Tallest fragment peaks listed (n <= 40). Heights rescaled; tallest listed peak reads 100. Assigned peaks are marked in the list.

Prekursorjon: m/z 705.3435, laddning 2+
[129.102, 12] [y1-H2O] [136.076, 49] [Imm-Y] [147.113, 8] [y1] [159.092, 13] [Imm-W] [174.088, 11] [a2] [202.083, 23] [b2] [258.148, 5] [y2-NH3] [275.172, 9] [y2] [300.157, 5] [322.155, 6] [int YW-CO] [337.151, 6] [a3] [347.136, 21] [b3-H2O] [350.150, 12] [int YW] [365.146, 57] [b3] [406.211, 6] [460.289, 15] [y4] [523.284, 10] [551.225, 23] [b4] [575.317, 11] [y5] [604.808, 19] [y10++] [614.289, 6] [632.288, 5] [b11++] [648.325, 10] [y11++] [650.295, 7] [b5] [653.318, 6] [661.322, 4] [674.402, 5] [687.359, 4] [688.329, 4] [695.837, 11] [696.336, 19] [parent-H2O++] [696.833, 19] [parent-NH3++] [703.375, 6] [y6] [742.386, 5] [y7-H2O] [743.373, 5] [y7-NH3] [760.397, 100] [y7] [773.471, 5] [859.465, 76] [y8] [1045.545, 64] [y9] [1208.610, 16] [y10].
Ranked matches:
#1 NSYWVGQDGKQK - high
Modifications: none; Elemental formula: C62H92N18O20; Calculated monoisotopic mass: 1408.6735 Da; Cleavages seen: 10 of 11; Precursor neutral mass: 1408.672 Da; Specificity: one end was not made by the enzyme; Order not shown by the fragments: G9-K10

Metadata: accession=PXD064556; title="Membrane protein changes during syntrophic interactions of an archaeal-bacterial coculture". Species in the dataset: Nitratidesulfovibrio vulgaris str. Hildenborough and Methanococcus maripaludis S2. Conditions of this sample: treatment: monoculture; material: whole cells; medium: CCMA medium, anaerobic, 37 °C; time: stationary phase. Proteins were digested with trypsin. The peptide ions were fragmented by HCD; the mass spectrometer was Orbitrap Exploris 480.